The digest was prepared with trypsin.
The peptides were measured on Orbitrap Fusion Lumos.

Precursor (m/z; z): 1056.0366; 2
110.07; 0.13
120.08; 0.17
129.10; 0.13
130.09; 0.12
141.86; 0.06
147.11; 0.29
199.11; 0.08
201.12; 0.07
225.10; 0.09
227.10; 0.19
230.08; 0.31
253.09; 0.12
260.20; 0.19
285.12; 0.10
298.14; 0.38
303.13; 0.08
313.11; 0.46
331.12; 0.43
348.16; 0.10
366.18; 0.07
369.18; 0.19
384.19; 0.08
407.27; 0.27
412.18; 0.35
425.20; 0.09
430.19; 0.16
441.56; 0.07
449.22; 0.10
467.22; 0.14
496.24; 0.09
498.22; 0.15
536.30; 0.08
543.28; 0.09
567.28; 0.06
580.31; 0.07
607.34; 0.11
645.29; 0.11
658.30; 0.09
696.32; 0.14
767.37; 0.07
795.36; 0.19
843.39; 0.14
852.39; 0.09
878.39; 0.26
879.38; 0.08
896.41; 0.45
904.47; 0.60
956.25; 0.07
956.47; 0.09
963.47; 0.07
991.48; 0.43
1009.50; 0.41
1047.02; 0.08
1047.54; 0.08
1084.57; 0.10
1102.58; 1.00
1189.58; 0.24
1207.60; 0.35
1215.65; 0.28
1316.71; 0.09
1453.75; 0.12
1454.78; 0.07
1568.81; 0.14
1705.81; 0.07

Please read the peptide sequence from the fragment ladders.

The neutral mass calculated from the precursor m/z 1056.0366 and charge 2+ is 2110.059 Da.

y-ion ladder, read starting at the C-terminus, from H2O plus a proton (19.018):
y1 147.11: +128.09 = K
y2 260.20: +113.09 = L/I
y3 407.27: +147.07 = F
y4 536.30: +129.03 = E
y5 607.34: +71.04 = A
y? 904.47: +297.13 = an open gap
y? 1102.58: +198.11 = possibly P + T
y? 1215.65: +113.07 = L/I
y? 1316.71: +101.06 = T
y? 1453.75: +137.04 = H
Subtract the last y ion from the whole peptide (MH+): 657.32 = an open gap

Series: b; read from: N-terminus; start: a proton (1.007):
b2 230.08: +229.07 = possibly D + N
b3 331.12: +101.04 = T
b4 430.19: +99.07 = V
b5 543.28: +113.09 = L/I
b6 658.30: +115.02 = D
b7 795.36: +137.06 = H
b8 896.41: +101.05 = T
b9 1009.50: +113.09 = L/I
b11 1207.60: +198.10 = possibly P + T

Result: <229.07>TVLDHTL<198.10><297.13>AEFLK, incomplete where a mass is shown. I and L are not distinguished.

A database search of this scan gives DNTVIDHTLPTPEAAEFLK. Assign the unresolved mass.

229.07 = DN (calculated 229.070)
198.10 = PT (calculated 198.100)
297.13 = PEA (calculated 297.132)
Its calculated mass is 2110.058 Da, and the precursor gives 2110.059.

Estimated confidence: 99%
Peaks accounted for: imm. H = 110.07; imm. F = 120.08; y1-18 = 129.10; y1-17 = 130.09; y1 = 147.11; PT internal = 199.11; TV internal = 201.12; DH-28 internal = 225.10; PE internal = 227.10; b2 = 230.08; DH internal = 253.09; y2 = 260.20; PEA internal = 298.14; a3 = 303.13; b3-18 = 313.11; b3 = 331.12; AEF internal = 348.16; IDH internal = 366.18; PEAA internal = 369.18; y3 = 407.27; b4-18 = 412.18; PTPE internal = 425.20; b4 = 430.19; IDHT internal = 467.22; b9-18^2+ = 496.24; PEAAE internal = 498.22; y4 = 536.30; b5 = 543.28; y5 = 607.34; PEAAEF internal = 645.29; b6 = 658.30; a7 = 767.37; b7 = 795.36; b8-18 = 878.39; b8-17 = 879.38; b8 = 896.41; y8 = 904.47; b9-18 = 991.48; b9 = 1009.50; parent-18^2+ = 1047.02; y10-18 = 1084.57; y10 = 1102.58; b11-18 = 1189.58; b11 = 1207.60; y11 = 1215.65; y12 = 1316.71; y13 = 1453.75; y14 = 1568.81